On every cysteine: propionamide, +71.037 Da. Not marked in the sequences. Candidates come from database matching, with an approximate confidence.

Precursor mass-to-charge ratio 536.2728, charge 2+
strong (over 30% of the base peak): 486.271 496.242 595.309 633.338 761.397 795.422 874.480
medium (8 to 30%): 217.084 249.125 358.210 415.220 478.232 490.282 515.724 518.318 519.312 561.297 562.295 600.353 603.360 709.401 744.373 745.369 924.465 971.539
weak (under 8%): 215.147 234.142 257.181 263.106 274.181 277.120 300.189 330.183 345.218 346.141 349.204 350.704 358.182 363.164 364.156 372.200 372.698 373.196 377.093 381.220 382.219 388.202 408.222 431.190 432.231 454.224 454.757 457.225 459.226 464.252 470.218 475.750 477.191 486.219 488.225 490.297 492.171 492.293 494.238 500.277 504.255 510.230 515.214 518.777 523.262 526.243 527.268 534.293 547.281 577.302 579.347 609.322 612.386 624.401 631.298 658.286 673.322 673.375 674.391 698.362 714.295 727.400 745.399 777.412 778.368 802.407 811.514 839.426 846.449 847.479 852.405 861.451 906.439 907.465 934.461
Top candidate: FESLVDFSK
Certainty: 99%
Mods: none
Formula: C50H74N10O16
Monoisotopic mass: 1070.5284 Da
Precursor mass error: +2.4 ppm
Matched intensity: 31%
Protein: Hydroxyacyl-coenzyme A dehydrogenase, mitochondrial (HADH, Q16836)
Protein's organism: Homo sapiens
Specificity: one end was not made by the enzyme
Stretches of unproven order: S8-K9
Matched peaks: 795.422 is y7; 595.309 is y5; 496.242 is y4; 924.465 is y8; 249.125 is a2; 415.220 is internal-SLVD; 478.232 is y4-18; 277.120 is b2; 454.224 is y8-17^2; 381.220 is y3; 577.302 is y5-18; 364.156 is b3; 527.268 is prec-18^2; 459.226 is b4-18; 673.322 is b6-18; 777.412 is y7-18; 234.142 is y2; 906.439 is y8-18; 346.141 is b3-18

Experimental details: The sample is from Homo sapiens. The sample: material: cerebral cortex; clinical group: chronic traumatic encephalopathy; extract: sarkosyl-insoluble fraction. The peptides result from digestion with trypsin. What were the spectra measured on? timsTOF Pro.